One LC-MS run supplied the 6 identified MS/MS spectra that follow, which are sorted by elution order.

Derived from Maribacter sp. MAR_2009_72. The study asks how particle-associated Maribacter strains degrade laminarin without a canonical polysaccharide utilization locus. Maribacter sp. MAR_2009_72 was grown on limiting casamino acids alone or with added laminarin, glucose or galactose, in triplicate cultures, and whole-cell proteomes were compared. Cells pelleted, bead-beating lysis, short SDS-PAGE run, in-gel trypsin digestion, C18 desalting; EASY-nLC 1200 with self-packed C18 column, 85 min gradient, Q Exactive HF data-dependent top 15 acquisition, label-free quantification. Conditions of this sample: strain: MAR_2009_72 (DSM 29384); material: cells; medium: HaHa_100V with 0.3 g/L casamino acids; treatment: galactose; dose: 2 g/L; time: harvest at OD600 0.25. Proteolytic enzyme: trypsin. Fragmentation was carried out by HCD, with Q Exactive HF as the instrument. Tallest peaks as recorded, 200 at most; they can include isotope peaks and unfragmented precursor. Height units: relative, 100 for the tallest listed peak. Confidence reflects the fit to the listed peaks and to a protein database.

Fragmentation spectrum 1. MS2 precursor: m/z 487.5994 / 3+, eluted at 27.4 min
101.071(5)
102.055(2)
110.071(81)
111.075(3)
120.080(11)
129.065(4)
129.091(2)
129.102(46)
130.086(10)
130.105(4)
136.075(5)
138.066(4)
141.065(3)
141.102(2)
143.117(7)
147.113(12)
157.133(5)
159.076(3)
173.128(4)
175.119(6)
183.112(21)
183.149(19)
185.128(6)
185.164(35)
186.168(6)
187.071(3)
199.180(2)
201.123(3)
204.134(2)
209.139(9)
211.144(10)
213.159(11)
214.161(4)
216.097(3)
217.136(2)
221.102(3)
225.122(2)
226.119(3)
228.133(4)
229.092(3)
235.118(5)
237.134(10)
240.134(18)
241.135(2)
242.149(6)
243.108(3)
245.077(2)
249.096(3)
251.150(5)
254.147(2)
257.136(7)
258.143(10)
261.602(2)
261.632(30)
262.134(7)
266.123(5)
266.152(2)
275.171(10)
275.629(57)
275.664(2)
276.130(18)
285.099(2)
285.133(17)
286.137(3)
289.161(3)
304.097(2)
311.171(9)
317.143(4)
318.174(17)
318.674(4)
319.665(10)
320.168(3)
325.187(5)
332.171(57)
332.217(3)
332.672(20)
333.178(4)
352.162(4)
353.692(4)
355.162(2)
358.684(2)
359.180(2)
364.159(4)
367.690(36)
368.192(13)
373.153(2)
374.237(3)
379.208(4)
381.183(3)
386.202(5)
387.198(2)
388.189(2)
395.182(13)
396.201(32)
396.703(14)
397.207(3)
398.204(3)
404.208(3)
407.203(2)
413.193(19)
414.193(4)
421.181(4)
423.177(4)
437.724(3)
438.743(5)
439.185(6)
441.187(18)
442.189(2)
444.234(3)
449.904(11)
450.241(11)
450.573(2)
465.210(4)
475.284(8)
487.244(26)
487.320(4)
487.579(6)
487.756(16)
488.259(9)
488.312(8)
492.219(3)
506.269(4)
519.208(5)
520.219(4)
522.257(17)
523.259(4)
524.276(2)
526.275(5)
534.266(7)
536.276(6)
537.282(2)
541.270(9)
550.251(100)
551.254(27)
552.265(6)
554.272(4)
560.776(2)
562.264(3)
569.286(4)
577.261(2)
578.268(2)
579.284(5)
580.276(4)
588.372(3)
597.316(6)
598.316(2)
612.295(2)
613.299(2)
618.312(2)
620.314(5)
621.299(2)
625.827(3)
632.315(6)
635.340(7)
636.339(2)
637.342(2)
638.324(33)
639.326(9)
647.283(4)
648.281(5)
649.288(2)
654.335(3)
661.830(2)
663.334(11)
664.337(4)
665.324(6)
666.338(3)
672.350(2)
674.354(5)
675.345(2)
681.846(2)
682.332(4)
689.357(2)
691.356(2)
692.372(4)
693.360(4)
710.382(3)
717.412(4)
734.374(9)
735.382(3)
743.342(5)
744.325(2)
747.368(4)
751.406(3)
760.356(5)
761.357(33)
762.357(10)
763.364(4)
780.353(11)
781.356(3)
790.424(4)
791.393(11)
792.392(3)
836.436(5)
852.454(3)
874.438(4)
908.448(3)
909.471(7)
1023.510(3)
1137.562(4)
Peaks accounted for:
101.071 immonium Q
102.055 immonium E
110.071 immonium H
111.075 immonium H M+1
129.102 y1-H2O
130.086 y1-NH3
130.105 y1-H2O M+1
147.113 y1
183.149 a2
211.144 b2
258.143 y2-NH3
275.171 y2
319.665 y5 2+
320.168 y5 2+ M+1
325.187 PLN internal
364.159 PHE internal
367.690 y6-NH3 2+
368.192 y6-NH3 2+ M+1
386.202 y3-H2O
404.208 y3
449.904 y12 3+
450.241 y12 3+ M+1
450.573 y12 3+ M+2
492.219 PHEQ internal
523.259 y4-H2O
541.270 y4
560.776 y10-NH3 2+
569.286 y10 2+
620.314 y5-H2O
621.299 y5-NH3
625.827 y11 2+
638.324 y5
639.326 y5 M+1
674.354 y12 2+
692.372 b7-H2O
693.360 b7-NH3
710.382 b7
734.374 y6-NH3
735.382 y6-NH3 M+1
751.406 y6
852.454 y7
909.471 y8
1023.510 y9
1137.562 y10
Matches:
1. IPLNNGTLPHEQK [near certain]
Theoretical neutral mass: 1459.7783 Da | Error: -1.3 ppm

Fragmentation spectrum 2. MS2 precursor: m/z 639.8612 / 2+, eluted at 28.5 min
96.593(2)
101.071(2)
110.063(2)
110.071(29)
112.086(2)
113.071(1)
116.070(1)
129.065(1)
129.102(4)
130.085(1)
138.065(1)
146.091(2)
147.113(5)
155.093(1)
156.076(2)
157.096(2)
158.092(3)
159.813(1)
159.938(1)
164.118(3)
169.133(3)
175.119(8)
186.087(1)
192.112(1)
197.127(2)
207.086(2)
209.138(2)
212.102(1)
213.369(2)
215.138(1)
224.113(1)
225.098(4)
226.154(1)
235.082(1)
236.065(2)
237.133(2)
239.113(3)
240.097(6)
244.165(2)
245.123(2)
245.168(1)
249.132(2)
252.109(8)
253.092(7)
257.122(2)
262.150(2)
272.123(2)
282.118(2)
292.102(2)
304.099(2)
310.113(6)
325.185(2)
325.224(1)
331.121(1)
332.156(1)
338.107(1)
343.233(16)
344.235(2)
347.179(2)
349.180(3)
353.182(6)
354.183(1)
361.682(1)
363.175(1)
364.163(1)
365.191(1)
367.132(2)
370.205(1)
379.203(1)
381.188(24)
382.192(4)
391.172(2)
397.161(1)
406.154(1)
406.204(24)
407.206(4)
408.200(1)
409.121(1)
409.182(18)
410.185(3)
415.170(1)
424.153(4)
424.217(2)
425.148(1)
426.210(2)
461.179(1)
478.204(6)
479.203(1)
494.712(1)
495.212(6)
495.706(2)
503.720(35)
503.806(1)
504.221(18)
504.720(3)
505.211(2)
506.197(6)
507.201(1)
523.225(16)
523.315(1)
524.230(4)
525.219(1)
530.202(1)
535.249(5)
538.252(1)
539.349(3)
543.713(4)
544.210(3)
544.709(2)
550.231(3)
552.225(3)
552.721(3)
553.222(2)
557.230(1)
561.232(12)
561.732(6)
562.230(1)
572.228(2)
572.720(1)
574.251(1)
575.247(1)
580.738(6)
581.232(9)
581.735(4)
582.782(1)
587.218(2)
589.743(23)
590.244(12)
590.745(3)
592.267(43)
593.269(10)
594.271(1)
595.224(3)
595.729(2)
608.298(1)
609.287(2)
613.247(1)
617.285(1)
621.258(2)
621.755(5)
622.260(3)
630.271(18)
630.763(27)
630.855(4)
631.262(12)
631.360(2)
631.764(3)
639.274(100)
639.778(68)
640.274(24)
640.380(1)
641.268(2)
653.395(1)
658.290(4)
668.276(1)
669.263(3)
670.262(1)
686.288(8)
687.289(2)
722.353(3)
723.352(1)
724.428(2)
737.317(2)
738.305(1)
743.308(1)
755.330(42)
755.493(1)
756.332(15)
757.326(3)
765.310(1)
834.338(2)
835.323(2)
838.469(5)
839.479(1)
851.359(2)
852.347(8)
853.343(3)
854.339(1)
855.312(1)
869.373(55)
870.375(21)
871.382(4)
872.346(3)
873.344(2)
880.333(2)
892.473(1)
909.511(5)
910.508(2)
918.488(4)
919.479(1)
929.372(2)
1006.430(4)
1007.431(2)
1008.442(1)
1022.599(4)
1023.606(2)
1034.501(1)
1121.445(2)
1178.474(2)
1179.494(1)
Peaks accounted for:
101.071 a1
129.102 y1-H2O
130.085 y1-NH3
147.113 y1
239.113 b2-H2O
240.097 b2-NH3
257.122 b2
343.233 y3
344.235 y3 M+1
353.182 b3-NH3
354.183 b3-NH3 M+1
370.205 b3
424.217 b4-NH3
538.252 b5-NH3
539.349 y5
609.287 b6-NH3
630.855 precursor-H2O 2+
631.360 precursor-H2O 2+ M+1
653.395 y6
722.353 b7-H2O
723.352 b7-H2O M+1
724.428 y7
838.469 y8
839.479 y8 M+1
892.473 y9-NH3
909.511 y9
910.508 y9 M+1
918.488 b9-H2O
1022.599 y10
1023.606 y10 M+1
Matches:
1. QQLANANPVPVK [very likely]
Theoretical neutral mass: 1277.7092 Da | Error: -1.0 ppm

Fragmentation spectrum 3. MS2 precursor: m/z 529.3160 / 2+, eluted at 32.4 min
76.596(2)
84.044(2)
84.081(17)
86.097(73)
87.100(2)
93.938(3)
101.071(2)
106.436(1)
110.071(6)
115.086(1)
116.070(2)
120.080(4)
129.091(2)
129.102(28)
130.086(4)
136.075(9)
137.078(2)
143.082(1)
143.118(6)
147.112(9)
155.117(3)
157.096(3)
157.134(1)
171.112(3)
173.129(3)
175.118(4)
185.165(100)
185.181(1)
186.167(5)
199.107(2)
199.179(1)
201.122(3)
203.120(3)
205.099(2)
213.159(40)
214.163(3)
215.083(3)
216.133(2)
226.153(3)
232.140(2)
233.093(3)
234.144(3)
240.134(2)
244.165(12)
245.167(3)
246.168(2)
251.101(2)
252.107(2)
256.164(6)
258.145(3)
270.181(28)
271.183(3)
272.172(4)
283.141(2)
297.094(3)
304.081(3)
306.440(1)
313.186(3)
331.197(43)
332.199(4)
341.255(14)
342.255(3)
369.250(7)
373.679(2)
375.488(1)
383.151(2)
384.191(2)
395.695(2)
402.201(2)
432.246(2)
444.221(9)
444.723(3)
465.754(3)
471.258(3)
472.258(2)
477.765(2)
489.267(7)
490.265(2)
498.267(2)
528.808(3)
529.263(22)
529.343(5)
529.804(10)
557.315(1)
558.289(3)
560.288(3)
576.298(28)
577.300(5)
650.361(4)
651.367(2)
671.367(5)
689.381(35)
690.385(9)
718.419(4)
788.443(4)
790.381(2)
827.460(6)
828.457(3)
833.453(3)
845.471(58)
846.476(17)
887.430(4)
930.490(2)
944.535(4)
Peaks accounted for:
84.081 immonium K-NH3
86.097 immonium L/I
87.100 immonium L/I M+1
129.102 y1-H2O
130.086 y1-NH3
147.112 y1
157.096 VG internal
171.112 TP-CO internal
173.129 IS-CO internal
185.165 a2
186.167 a2 M+1
199.107 TP internal
201.122 IS internal
213.159 b2
214.163 b2 M+1
216.133 y2-H2O
234.144 y2
240.134 ISG-H2O internal
256.164 VGV internal
258.145 ISG internal
270.181 b3
271.183 b3 M+1
313.186 y3-H2O
331.197 y3
332.199 y3 M+1
341.255 a4
342.255 a4 M+1
369.250 b4
432.246 y4
471.258 y5-H2O
472.258 y5-H2O M+1
489.267 y5
558.289 y6-H2O
576.298 y6
577.300 y6 M+1
671.367 y7-H2O
689.381 y7
690.385 y7 M+1
788.443 y8
827.460 y9-H2O
828.457 y9-H2O M+1
845.471 y9
846.476 y9 M+1
944.535 y10
Matches:
1. LVGVISGTPSK [near certain]
Theoretical neutral mass: 1056.6179 Da | Error: -0.4 ppm

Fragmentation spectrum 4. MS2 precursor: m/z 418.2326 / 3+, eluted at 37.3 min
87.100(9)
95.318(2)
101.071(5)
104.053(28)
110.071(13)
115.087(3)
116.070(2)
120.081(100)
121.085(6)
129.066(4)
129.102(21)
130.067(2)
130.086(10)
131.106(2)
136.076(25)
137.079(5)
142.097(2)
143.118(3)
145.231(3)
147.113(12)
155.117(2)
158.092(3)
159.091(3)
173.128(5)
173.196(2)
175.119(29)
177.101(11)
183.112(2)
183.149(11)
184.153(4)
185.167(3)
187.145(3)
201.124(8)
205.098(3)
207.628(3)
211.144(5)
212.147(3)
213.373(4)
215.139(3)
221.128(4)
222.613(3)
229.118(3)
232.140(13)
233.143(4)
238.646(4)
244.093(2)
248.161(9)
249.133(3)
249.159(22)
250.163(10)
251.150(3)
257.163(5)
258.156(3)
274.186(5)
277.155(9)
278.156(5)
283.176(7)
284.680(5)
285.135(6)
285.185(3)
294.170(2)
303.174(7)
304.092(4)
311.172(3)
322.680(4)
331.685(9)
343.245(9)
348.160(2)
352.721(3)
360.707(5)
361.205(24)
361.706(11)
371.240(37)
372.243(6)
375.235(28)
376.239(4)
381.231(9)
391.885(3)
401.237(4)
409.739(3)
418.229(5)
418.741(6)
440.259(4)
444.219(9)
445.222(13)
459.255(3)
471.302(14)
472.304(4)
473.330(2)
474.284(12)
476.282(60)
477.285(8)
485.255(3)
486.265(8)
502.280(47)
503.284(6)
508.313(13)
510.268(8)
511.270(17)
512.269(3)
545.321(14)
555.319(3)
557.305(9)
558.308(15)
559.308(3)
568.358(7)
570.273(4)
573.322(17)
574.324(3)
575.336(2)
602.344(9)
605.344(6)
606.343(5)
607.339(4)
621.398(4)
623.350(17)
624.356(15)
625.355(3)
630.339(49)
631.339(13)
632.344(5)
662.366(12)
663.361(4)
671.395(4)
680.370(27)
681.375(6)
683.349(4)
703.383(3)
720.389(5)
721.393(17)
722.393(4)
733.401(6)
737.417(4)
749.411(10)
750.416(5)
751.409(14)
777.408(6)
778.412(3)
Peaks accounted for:
101.071 AG-CO internal
104.053 immonium M
120.081 immonium F
121.085 immonium F M+1
129.066 AG internal
158.092 y1-NH3
173.128 TV-CO internal
175.119 y1
177.101 GF-CO internal
183.112 TV-H2O internal
187.145 TL-CO internal
201.124 TV internal
205.098 GF internal
215.139 TL internal
238.646 y4 2+
257.163 y2-NH3
258.156 b2
274.186 y2
303.174 y5-H2O 2+
331.685 y6-H2O 2+
343.245 a3
371.240 b3
372.243 b3 M+1
375.235 y3
376.239 y3 M+1
418.229 precursor 3+
459.255 y4-NH3
474.284 a4
476.282 y4
477.285 y4 M+1
485.255 b4-NH3
502.280 b4
503.284 b4 M+1
545.321 a5
573.322 b5
574.324 b5 M+1
602.344 a6
605.344 y5-H2O
623.350 y5
630.339 b6
631.339 b6 M+1
632.344 b6 M+2
662.366 y6-H2O
680.370 y6
681.375 y6 M+1
733.401 y7-H2O
749.411 a7
750.416 a7 M+1
751.409 y7
777.408 b7
778.412 b7 M+1
Matches:
1. RTLMAGFTTVR [near certain]
Theoretical neutral mass: 1251.6758 Da | Error: +0.2 ppm

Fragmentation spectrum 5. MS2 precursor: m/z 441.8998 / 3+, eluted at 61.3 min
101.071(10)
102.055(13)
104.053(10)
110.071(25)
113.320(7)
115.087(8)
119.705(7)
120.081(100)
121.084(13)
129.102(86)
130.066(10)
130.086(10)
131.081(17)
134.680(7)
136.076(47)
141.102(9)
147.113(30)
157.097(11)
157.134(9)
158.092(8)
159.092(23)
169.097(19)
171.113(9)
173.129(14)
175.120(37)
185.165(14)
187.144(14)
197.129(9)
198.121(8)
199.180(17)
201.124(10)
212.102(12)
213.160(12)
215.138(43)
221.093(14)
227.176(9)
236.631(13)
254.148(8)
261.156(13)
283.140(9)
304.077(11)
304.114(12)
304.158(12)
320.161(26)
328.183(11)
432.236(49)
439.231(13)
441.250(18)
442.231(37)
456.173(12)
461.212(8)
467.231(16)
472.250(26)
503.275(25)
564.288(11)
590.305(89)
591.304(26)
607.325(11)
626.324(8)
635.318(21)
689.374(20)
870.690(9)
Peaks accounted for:
120.081 immonium F
121.084 immonium F M+1
129.102 GV-CO internal
136.076 immonium Y
141.102 PA-CO internal
157.097 GV internal
158.092 y1-NH3
159.092 immonium W
169.097 PA internal
171.113 AV internal
175.120 y1
221.093 b2
320.161 b3
432.236 y3
467.231 b4
503.275 y4
564.288 b5
590.305 y5
591.304 y5 M+1
607.325 a6
635.318 b6
689.374 y6
Matches:
1. YGVFPAVSAAWR [near certain]
Theoretical neutral mass: 1322.6772 Da | Error: +0.3 ppm

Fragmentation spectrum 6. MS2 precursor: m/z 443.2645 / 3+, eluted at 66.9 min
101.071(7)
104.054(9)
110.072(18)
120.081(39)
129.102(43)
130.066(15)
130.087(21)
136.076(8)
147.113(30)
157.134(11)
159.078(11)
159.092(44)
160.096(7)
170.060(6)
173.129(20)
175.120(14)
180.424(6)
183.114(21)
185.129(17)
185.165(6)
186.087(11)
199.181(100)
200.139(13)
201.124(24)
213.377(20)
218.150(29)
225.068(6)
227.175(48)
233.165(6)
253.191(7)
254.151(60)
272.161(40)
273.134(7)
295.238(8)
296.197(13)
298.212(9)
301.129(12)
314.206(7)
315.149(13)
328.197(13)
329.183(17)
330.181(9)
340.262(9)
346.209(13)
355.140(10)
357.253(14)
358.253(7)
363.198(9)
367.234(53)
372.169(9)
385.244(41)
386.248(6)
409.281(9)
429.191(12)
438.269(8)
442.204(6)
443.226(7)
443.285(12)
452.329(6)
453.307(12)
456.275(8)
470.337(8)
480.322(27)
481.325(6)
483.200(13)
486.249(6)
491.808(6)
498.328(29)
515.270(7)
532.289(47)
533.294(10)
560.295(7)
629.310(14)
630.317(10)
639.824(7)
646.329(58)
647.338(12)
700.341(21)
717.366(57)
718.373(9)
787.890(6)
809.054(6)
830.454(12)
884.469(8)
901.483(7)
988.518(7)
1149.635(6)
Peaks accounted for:
101.071 immonium Q
129.102 y1-H2O
130.087 y1-NH3
147.113 y1
157.134 AL-CO internal
159.078 SA internal
159.092 immonium W
160.096 immonium W M+1
185.129 AL internal
186.087 AN internal
199.181 a2
200.139 y2-H2O
201.124 y2-NH3
218.150 y2
227.175 b2
254.151 LSA-H2O internal
272.161 LSA internal
273.134 NW-CO internal
296.197 LLS-H2O internal
301.129 NW internal
314.206 LLS internal
328.197 y3-H2O
329.183 y3-NH3
340.262 b3
346.209 y3
372.169 ANW internal
385.244 LLSA internal
386.248 LLSA internal M+1
409.281 b4-H2O
429.191 NWQ internal
470.337 a5
480.322 b5-H2O
481.325 b5-H2O M+1
486.249 y9-NH3 2+
498.328 b5
532.289 y4
533.294 y4 M+1
629.310 y5-NH3
630.317 y5-NH3 M+1
646.329 y5
647.338 y5 M+1
700.341 y6-NH3
717.366 y6
718.373 y6 M+1
830.454 y7
884.469 y8-NH3
901.483 y8
988.518 y9
Matches:
1. LLLSALANWQAK [near certain]
Theoretical neutral mass: 1326.7660 Da | Error: +4.3 ppm